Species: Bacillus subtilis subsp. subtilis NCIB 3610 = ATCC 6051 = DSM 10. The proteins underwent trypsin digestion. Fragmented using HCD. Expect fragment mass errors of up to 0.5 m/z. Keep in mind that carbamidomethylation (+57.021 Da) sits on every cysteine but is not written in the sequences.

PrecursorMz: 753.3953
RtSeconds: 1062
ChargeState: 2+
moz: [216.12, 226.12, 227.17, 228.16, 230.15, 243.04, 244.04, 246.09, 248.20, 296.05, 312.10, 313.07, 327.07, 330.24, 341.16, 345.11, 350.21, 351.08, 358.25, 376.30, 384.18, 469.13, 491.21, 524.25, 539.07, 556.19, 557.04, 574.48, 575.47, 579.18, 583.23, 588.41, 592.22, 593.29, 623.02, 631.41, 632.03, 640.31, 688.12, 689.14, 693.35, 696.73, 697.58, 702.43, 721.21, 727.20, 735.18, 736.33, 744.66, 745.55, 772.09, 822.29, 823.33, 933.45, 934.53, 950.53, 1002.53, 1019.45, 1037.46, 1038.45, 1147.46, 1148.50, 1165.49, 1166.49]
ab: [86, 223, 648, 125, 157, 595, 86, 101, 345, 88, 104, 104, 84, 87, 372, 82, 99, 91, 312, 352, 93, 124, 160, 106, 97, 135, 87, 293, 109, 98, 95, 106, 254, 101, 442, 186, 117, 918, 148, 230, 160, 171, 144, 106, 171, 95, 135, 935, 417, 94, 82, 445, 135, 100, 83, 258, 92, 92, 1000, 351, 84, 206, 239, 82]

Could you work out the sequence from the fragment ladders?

In neutral form, the 2+ precursor at m/z 753.3953 has a mass of 1504.776 Da.

The y series is read from the C-terminus and starts from water plus a proton (19.018):
y2 248.20: +229.18 = a gap consistent with D + N, or K/Q + T
y3 376.30: +128.10 = K/Q
y4 491.21: +114.91 = D
y5 592.22: +101.01 = T
y6 721.21: +128.99 = E
y7 822.29: +101.08 = T
y8 950.53: +128.24 = K/Q
y9 1037.46: +86.93 = S
y10 1165.49: +128.03 = K/Q
From the last y ion to the whole peptide (MH+): 340.29 = a gap, not read here

b-ion series, N-terminus onward, starting at 1.007 (a proton):
b2 227.17: +226.16 = a gap consistent with E + P, or L/I + L/I
b3 341.16: +113.99 = N
b4 469.13: +127.97 = K/Q
b5 556.19: +87.06 = S

So far the sequence reads (226.16 Da)N(K/Q)S(K/Q)TETD(K/Q)(229.18 Da), with masses in place of the unread parts.

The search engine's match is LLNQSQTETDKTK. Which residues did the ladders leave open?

Gap 226.16 -> LL (226.168)
Gap 229.18 -> TK (229.143)
Whole peptide: calculated 1504.773 Da, measured 1504.776.

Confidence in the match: 0.99
Fragment assignments: 1037.46 y9 | 640.31 y11^2+ | 227.17 b2 | 822.29 y7 | 744.66 precursor-H2O^2+ | 341.16 b3 | 376.30 y3 | 1038.45 y9 isotope | 248.20 y2 | 950.53 y8 | 592.22 y5 | 1165.49 y10 | 1148.50 y10-NH3 | 721.21 y6 | 491.21 y4 | 230.15 y2-H2O | 556.19 b5 | 823.33 y7 isotope | 469.13 b4 | 313.07 a3 | 593.29 y5 isotope | 583.23 y10^2+ | 1019.45 y9-H2O | 1147.46 y10-H2O | 1166.49 y10 isotope